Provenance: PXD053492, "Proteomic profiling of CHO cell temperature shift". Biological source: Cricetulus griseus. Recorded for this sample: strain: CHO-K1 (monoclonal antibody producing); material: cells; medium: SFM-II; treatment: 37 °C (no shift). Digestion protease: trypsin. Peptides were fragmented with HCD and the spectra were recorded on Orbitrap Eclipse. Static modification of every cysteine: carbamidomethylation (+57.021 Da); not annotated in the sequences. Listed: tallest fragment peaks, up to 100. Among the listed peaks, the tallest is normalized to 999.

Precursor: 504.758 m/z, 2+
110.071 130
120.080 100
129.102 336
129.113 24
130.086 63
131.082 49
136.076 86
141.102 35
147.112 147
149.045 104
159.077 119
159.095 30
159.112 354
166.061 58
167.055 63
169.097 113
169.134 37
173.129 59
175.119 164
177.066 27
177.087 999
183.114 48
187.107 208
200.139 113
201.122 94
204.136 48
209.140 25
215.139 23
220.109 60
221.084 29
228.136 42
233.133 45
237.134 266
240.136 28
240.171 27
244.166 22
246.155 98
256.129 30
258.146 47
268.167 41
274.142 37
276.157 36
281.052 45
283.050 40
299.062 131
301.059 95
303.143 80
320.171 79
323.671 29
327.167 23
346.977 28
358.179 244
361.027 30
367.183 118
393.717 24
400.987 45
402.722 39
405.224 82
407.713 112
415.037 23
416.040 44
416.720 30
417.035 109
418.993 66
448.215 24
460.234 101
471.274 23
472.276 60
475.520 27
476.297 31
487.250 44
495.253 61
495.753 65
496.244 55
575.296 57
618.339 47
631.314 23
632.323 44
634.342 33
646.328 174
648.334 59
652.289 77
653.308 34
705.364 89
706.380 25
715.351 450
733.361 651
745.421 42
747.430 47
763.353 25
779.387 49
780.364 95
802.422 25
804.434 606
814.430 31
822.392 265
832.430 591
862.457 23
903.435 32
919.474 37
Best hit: YRPASASVSA
Est. probability: 98%
Close rivals: nothing close
Modifications: none
Molecular formula: C43H69N13O15
Matched intensity: 57%
Backbone bonds with an ion: 6 of 9
Precursor neutral mass: 1007.501 Da
Specificity: one end was not made by the enzyme
Marked peaks:
mz,ion
177.087,y2
733.361,b7
804.434,a8
832.430,b8
715.351,b7-H2O
159.112,int SV-CO
358.179,b7-H2O(2+)
187.107,int SV
646.328,b6
159.077,y2-H2O
367.183,b7(2+)
169.097,int PA
407.713,b8-H2O(2+)
460.234,b9(2+)
705.364,a7
136.076,Imm-Y
303.143,b2-NH3
320.171,b2
495.753,precursor-H2O(2+)
575.296,b5
496.244,precursor-NH3(2+)
258.146,y3-H2O
618.339,a6
919.474,b9
274.142,int SVS
276.157,y3
141.102,int PA-CO
814.430,b8-H2O
256.129,int PAS
416.720,b8(2+)
323.671,b6(2+)
129.113,Imm-R
327.167,int PASA